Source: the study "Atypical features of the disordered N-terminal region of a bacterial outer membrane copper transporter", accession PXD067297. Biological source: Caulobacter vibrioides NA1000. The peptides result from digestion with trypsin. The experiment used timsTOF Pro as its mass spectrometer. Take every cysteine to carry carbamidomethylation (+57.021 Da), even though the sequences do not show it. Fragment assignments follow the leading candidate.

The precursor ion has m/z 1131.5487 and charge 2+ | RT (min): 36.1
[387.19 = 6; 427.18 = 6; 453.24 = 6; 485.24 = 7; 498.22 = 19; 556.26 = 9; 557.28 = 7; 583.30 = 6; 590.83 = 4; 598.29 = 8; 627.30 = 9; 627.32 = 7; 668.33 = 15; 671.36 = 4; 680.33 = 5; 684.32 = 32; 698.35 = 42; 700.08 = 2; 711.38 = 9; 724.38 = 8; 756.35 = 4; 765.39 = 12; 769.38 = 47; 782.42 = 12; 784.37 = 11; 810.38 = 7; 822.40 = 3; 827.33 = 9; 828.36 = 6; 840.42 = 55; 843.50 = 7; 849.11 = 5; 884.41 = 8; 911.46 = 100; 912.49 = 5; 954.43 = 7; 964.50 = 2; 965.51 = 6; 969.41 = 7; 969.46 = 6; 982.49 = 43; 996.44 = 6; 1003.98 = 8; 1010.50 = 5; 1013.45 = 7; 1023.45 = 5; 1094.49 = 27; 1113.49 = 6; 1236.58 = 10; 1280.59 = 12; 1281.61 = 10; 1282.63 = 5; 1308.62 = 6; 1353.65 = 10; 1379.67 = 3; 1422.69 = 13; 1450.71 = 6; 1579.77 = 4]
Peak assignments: 387.19 (y4), 427.18 (internal EEAP), 485.24 (b6), 498.22 (y5-H2O), 556.26 (b7), 627.32 (b8), 680.33 (b9-H2O), 684.32 (y7), 698.35 (b9), 769.38 (b10), 822.40 (b11-H2O), 840.42 (b11), 884.41 (y9), 911.46 (b12), 964.50 (b13-H2O), 982.49 (b13), 1013.45 (y10), 1094.49 (y11-H2O), 1280.59 (y13), 1422.69 (y15)
Proposed peptide: AAAAEAAAAAAAAPAVEEAPAEEAPA, very likely, 90%
PTMs: none
Chemical formula: C96H152N26O37
Precursor error: +0.7 ppm
Source protein: Small ribosomal subunit protein bS16 (rpsP, B8GVS9)
Location: 129-154
Organism: Caulobacter vibrioides
Precursor neutral mass: 2261.083 Da
Cleavage: one end was not made by the enzyme
Residues whose order the peaks leave open: A1-A6, P14-V16, E18-A19, P20-E22, E23-A26